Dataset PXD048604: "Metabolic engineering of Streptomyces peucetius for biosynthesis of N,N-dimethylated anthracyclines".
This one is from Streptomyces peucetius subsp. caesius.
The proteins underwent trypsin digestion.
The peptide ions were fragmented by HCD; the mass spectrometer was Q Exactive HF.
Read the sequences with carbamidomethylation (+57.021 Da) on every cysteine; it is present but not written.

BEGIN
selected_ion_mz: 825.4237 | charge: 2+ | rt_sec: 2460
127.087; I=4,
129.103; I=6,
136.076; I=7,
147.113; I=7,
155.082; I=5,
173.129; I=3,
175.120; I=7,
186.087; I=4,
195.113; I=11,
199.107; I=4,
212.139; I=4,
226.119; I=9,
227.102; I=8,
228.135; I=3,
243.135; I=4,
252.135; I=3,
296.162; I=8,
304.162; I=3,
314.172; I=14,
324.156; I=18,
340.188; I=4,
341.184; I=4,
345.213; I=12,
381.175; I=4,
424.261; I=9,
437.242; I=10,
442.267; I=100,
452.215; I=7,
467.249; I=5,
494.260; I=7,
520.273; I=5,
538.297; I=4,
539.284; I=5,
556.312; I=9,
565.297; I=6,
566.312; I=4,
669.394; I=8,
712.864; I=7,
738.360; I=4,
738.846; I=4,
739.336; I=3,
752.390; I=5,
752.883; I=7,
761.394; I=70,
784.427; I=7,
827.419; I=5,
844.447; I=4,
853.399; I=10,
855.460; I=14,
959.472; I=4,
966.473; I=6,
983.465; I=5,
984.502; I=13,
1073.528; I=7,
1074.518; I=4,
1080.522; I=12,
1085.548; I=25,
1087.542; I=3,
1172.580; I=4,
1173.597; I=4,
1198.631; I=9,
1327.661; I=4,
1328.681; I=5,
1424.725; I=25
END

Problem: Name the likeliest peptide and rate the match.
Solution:
* AGPPELTEADLNPPTK, secure, 99%

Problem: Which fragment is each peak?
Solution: y4+ = 442.267; y14++ = 761.394; y13+ = 1424.725; y10+ = 1085.548; int PPE = 324.156; y8+ = 855.460; y9+ = 984.502; y3+ = 345.213; int PP = 195.113; int PPEL = 437.242; y11+ = 1198.631; y5+ = 556.312; b3+ = 226.119; y4-H2O+ = 424.261; int PE = 227.102; y6+ = 669.394; int PPT = 296.162; y13++ = 712.864; y7+ = 784.427; y1+ = 147.113; y14-NH3++ = 752.883; b5+ = 452.215; b6+ = 565.297; y1-H2O+ = 129.103; y14-H2O++ = 752.390; int GP = 155.082; y5-NH3+ = 539.284; int PEL = 340.188; int PT = 199.107; int EL = 243.135; y5-H2O+ = 538.297; y12+ = 1327.661; int GPPE = 381.175; int GP-CO = 127.087; int GPP = 252.135; int LN = 228.135